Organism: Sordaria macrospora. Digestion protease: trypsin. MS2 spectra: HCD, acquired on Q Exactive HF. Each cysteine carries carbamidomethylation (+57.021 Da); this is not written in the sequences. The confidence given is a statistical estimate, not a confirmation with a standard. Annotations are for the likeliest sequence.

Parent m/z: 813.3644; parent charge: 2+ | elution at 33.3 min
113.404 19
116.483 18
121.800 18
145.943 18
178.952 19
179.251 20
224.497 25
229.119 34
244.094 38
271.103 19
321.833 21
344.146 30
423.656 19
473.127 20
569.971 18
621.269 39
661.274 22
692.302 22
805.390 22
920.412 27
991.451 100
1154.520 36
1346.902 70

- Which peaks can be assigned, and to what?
  991.451 is y9, 621.269 is y5, 244.094 is int DQ, 1154.520 is y10, 229.119 is b2, 344.146 is b3, 920.412 is y8, 692.302 is y6, 805.390 is y7

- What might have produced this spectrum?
  LDDQYADLASEEEK 99%

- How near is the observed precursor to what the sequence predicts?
  m/z (calc) = 813.3625; error = +2.3 ppm.